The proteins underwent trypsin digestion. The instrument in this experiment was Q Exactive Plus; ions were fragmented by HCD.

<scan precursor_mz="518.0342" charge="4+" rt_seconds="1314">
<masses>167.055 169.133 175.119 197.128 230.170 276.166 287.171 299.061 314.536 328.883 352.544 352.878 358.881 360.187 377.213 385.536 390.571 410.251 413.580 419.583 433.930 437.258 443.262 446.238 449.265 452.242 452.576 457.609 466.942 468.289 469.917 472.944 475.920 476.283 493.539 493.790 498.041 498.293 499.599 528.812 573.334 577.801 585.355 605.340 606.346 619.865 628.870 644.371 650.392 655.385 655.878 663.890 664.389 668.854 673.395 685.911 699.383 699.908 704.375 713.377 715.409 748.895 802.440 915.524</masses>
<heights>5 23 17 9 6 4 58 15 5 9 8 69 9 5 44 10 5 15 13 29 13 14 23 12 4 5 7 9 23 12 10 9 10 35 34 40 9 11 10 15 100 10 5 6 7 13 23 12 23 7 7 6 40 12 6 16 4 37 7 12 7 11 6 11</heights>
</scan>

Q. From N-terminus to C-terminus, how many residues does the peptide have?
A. Length: 14 residues.

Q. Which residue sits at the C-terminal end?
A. R, that is, arginine.

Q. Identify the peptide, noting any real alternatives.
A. [TMT6plex]-K[TMT6plex]S[Phospho]REDLSAAPVTTR
ID confidence: 0.99

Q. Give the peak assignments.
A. 169.13 internal PV-CO | 175.12 y1 | 197.13 internal PV | 230.17 cleaved tag | 276.17 y2 | 287.17 y5++ | 360.19 y3-NH3 | 377.21 y3 | 385.54 b5+++ | 449.27 y9-H2O++ | 452.24 b7+++ | 452.58 b7+++ iso1 | 475.92 b8+++ | 476.28 y4 | 493.54 prec-H3PO4++++ | 493.79 prec-H3PO4++++ iso1 | 499.60 b9+++ | 528.81 b5-H3PO4++ | 573.33 y5 | 577.80 b5++ | 585.36 b6-H3PO4++ | 628.87 b7-H3PO4++ | 644.37 y6 | 664.39 b8-H3PO4++ | 668.85 b7-H2O++ | 699.91 b9-H3PO4++ | 704.38 b8-H2O++ | 713.38 b8++ | 715.41 y7 | 748.90 b9++ | 802.44 y8 | 915.52 y9

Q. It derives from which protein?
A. Tight junction protein ZO-2a isoform X1 (tjp2a, A0A8M3B637), residues 809 to 822.

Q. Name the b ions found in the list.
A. b5, b7, b8 and b9.